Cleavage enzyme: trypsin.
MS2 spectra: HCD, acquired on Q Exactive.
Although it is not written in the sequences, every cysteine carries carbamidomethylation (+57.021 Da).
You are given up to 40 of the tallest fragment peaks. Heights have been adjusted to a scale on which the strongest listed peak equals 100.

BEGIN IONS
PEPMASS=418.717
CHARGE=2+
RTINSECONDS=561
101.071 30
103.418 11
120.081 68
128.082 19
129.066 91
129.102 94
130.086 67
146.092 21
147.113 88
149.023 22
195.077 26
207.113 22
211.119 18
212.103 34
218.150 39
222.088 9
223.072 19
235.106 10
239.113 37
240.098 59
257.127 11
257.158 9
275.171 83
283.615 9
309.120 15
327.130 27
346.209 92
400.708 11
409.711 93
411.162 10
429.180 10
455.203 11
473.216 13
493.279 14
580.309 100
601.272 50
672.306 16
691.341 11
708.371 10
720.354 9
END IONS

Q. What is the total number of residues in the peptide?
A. Length: 8 residues.

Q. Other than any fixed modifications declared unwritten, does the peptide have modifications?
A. None.

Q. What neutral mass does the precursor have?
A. Mass (neutral) 835.419 Da, computed as (m/z − 1.00728) × 2.

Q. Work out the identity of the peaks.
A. {"147.113": "y1 +K", "218.150": "y2 +A", "275.171": "y3 +G", "346.209": "y4 +A", "493.279": "y5 +F", "580.309": "y6 +S", "708.371": "y7 +Q", "257.127": "b2 +QQ", "129.102": "y1-H2O", "130.086": "y1-NH3", "691.341": "y7-NH3", "239.113": "b2-H2O", "240.098": "b2-NH3", "327.130": "b3-NH3", "473.216": "b4-H2O", "601.272": "b6-H2O", "672.306": "b7-H2O", "101.071": "a1", "409.711": "p-H2O^2", "129.066": "internal AG", "120.081": "F immonium"}

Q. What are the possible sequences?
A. QQSFAGAK
Match probability: 0.99

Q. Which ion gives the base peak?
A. m/z: 580.309 | Ion: y6 | Description: the last 6 residues (SFAGAK), charge 1+